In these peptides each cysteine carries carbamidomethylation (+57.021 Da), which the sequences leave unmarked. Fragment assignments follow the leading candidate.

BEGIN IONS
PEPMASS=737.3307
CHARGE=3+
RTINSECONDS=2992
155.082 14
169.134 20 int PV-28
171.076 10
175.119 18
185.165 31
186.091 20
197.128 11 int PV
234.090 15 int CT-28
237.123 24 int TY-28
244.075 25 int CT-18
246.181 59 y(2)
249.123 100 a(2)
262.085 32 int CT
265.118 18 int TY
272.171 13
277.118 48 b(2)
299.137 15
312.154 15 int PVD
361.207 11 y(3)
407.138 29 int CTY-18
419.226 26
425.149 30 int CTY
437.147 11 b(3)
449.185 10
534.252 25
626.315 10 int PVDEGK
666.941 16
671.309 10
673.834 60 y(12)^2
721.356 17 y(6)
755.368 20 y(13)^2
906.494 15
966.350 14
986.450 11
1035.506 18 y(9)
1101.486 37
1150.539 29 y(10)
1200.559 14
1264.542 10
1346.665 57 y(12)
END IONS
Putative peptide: FECTYYPVDEGKCTVDVK
Confidence in the match: 0.99
PTMs: only the fixed ones; Elemental formula: C97H144N22O33S2; Mass error: -0.2 ppm; Explained intensity: 68%; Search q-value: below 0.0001; Protein match: Uncharacterized protein (DPMN_118122, A0A9D4JN80); Organism: Dreissena polymorpha; Measured neutral mass: 2208.970 Da

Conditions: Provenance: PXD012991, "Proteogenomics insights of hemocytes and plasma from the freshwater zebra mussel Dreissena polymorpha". The sample was taken from Dreissena polymorpha. Enzyme used for proteolysis: trypsin. Acquisition was done on Q Exactive.